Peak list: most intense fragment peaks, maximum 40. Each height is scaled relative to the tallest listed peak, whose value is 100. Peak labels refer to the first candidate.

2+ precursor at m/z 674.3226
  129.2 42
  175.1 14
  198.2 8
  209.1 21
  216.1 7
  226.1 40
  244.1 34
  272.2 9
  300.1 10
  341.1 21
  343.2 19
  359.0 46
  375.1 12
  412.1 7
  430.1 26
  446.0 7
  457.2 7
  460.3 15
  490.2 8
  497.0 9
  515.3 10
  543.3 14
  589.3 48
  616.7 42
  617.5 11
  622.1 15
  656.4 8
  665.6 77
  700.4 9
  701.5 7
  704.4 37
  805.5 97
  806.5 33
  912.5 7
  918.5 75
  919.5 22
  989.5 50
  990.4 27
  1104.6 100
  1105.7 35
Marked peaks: 175.1 y(1) +R, 460.3 y(4) +GVE, 589.3 y(5) +E, 704.4 y(6) +D, 805.5 y(7) +T, 918.5 y(8) +L, 989.5 y(9) +A, 1104.6 y(10) +D, 616.7 y(11)^2 +K, 244.1 b(2) +DK, 359.0 b(3) +D, 430.1 b(4) +A, 543.3 b(5) +L, 226.1 b(2)-H2O, 341.1 b(3)-H2O, 412.1 b(4)-H2O, 216.1 a(2), 515.3 a(5), 665.6 p-H2O^2, 806.5 y(7) 13C, 919.5 y(8) 13C, 990.4 y(9) 13C, 1105.7 y(10) 13C
Likeliest peptide: DKDALTDEGVER
Confidence: high
Theoretical neutral mass: 1346.6314 Da; Share of listed intensity explained: 81%; Protein's organism: Methylorubrum extorquens

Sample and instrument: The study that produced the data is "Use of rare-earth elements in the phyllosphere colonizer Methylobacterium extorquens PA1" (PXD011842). Taxonomy: Methylorubrum extorquens PA1. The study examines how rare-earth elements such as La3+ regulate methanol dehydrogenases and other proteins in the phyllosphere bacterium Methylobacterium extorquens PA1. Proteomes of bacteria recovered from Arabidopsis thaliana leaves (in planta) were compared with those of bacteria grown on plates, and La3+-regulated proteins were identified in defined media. Sample details: strain: PA1; material: bacterial cells. Cleavage enzyme: trypsin. Acquired on Orbitrap Fusion with HCD. Expect fragment mass errors of up to 0.5 m/z.